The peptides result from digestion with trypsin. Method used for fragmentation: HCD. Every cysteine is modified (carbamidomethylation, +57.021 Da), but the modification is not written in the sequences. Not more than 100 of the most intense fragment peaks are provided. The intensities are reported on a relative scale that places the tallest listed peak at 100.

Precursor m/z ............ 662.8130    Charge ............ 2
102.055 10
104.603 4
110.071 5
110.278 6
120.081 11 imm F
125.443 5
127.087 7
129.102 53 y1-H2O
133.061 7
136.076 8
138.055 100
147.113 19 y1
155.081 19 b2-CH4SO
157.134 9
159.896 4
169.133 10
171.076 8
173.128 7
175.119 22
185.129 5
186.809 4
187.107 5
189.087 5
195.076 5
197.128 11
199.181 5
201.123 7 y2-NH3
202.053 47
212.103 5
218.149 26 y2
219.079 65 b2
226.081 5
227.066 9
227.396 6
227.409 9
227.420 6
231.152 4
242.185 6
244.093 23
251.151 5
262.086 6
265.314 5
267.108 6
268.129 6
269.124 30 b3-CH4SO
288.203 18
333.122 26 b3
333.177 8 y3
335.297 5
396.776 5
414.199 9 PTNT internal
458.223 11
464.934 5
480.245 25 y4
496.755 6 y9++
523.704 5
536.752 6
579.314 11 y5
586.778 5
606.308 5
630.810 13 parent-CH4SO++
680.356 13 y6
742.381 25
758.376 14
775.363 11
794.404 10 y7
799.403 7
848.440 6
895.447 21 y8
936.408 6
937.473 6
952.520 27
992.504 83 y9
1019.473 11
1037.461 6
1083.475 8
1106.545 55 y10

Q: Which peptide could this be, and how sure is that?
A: AM[+15.9949]NPTNTVFDAK (almost certain, 99%)

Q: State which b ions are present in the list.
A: b2 and b3.

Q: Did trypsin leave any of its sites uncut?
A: No missed sites.

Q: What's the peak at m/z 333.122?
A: The signal at m/z 333.122 corresponds to b3, namely the first 3 residues (AMN), charge 1+.

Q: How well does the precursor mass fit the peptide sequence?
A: m/z calculated: 662.8137. Resulting error: -1.1 ppm.